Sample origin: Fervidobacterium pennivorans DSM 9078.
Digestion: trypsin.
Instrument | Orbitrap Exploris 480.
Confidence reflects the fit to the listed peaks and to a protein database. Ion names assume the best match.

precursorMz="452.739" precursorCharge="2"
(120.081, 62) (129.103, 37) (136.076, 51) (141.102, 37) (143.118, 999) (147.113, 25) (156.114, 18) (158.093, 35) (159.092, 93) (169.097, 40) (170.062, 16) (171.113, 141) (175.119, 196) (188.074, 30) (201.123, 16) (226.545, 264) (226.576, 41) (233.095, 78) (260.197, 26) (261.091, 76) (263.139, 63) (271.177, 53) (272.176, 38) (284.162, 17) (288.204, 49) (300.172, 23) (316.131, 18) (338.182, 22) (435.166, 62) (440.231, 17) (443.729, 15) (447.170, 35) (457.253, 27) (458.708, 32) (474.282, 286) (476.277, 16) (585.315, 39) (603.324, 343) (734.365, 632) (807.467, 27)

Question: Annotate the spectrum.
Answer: 175.12 (y1); 288.20 (y2); 474.28 (y3); 603.32 (y4); 734.37 (y5); 171.11 (b2); 158.09 (y1-NH3); 271.18 (y2-NH3); 457.25 (y3-NH3); 585.32 (y4-H2O); 143.12 (a2); 443.73 (parent-H2O²⁺); 233.10 (internal-ME-CO); 261.09 (internal-ME); 272.18 (internal-WI-CO); 300.17 (internal-WI); 316.13 (internal-EW); 447.17 (internal-MEW); 159.09 (imm(W))

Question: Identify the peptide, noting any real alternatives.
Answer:
- GIMEWIR (secure, 98%)

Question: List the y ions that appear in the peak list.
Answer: y1, y2, y3, y4 and y5.

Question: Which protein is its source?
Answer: Flagellin (Ferpe_1847, H9UEF4), residues 234 to 240.

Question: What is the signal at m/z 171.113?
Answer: Peak m/z 171.113 -> b2: the first 2 residues (GI), charge 1+.